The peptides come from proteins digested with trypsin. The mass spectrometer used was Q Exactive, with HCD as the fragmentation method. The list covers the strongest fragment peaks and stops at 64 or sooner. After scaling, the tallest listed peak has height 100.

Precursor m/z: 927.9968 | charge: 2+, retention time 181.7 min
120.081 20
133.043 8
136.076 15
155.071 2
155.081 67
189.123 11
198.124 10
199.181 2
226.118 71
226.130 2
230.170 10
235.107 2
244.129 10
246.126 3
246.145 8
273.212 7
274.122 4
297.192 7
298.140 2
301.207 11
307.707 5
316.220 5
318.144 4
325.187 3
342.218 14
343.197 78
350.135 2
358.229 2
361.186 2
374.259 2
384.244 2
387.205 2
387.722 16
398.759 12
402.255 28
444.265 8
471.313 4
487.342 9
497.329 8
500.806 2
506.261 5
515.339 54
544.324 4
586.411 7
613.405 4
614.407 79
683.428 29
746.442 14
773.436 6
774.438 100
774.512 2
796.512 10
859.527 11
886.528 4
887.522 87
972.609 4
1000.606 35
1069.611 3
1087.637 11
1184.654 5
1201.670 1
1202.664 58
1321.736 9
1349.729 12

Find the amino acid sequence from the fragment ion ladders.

A neutral mass of 1853.979 Da follows from the precursor at m/z 927.9968 with charge 2+.

For the y series, read from the C-terminus and start from water plus a proton (19.018):
y2 189.123: +170.105 = possibly A + V, or G + L/I
y3 246.145: +57.022 = G
y4 343.197: +97.052 = P
y5 506.261: +163.064 = Y
Delta mass, final y ion to intact peptide (MH+): 1348.73 = an unresolved gap

With a proton (1.007) as the starting point, the b ladder from the N-terminus reads:
b1 301.207: +300.200 = A with the terminal +229.16
b2 402.255: +101.048 = T
b3 515.339: +113.084 = L/I
b4 614.407: +99.068 = V
b5 774.438: +160.031 = C(+57.02)
b6 887.522: +113.084 = L/I
b7 1000.606: +113.084 = L/I
b8 1087.637: +87.031 = S
b9 1202.664: +115.027 = D
b10 1349.729: +147.065 = F

Sequence with mass gaps: [TMT6plex]-ATLVC[Carbamidomethyl]LLSDFYPG<gap 170.105>. I and L are not distinguished.

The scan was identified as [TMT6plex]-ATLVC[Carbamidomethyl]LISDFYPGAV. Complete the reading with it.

- AV: calculated 170.106, observed 170.105
The whole peptide comes to 1853.980 Da, against 1853.979 measured.

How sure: 0.99
Fragment annotation: 189.123 (y2), 246.145 (y3), 343.197 (y4), 506.261 (y5), 301.207 (b1), 402.255 (b2), 515.339 (b3), 614.407 (b4), 774.438 (b5), 887.522 (b6), 1000.606 (b7), 1087.637 (b8), 1202.664 (b9), 1349.729 (b10), 325.187 (y4-H2O), 384.244 (b2-H2O), 497.329 (b3-H2O), 1184.654 (b9-H2O), 273.212 (a1), 374.259 (a2), 487.342 (a3), 586.411 (a4), 746.442 (a5), 859.527 (a6), 972.609 (a7), 1321.736 (a10), 155.081 (internal PG), 226.118 (internal PGA), 246.126 (internal C[Carbamidomethyl]L-CO), 274.122 (internal C[Carbamidomethyl]L), 318.144 (internal YPG), 350.135 (internal SDF), 387.205 (internal C[Carbamidomethyl]LI), 120.081 (F immonium), 133.043 (C(cam) immonium), 136.076 (Y immonium), 230.170 (intact tag)